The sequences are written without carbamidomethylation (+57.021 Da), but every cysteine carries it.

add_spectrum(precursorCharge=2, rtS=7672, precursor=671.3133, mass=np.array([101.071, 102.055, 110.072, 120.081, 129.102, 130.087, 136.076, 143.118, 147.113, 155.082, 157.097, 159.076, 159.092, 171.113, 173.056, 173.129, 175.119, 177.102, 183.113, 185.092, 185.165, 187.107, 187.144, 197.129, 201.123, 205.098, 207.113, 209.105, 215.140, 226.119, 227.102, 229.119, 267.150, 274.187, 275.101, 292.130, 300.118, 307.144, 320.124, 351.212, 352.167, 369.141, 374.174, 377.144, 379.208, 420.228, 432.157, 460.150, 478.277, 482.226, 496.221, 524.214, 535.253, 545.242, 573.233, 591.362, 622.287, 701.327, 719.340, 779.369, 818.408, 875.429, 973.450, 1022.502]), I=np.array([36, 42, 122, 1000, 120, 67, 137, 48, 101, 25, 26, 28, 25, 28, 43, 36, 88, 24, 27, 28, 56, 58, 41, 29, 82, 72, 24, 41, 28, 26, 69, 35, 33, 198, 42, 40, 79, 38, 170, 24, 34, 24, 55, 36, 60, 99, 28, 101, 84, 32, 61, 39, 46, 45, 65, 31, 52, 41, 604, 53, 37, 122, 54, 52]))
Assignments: [(120.08, "imm(F)"), (129.10, "y1-H2O"), (130.09, "y1-NH3"), (147.11, "y1"), (157.10, "GV internal"), (173.06, "b2"), (177.10, "GF-CO internal"), (185.09, "PS internal"), (197.13, "VP internal"), (205.10, "GF internal"), (292.13, "a3"), (300.12, "PSD internal"), (320.12, "b3"), (352.17, "GFF internal"), (420.23, "y3"), (460.15, "PSDC internal"), (496.22, "a5"), (524.21, "b5"), (535.25, "y4"), (573.23, "PSDCL internal"), (622.29, "y5"), (701.33, "y6-H2O"), (719.34, "y6"), (818.41, "y7"), (875.43, "y8"), (1022.50, "y9")]
Plausible peptides:
  DGFFGVPSDCLK | 0.99
Monoisotopic mass: 1340.6071 Da
Share of listed intensity explained: 62%
Backbone bonds with an ion: 9 of 11
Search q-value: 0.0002
Organism: Caenorhabditis elegans
Residues whose order the peaks leave open: D1-G2, C10-L11

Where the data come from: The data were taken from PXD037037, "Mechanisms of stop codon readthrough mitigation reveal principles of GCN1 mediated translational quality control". Organisms in this study: Caenorhabditis elegans and Homo sapiens. Peptides were generated by digestion with trypsin. The instrument was Q Exactive HF, and the fragmentation method was HCD.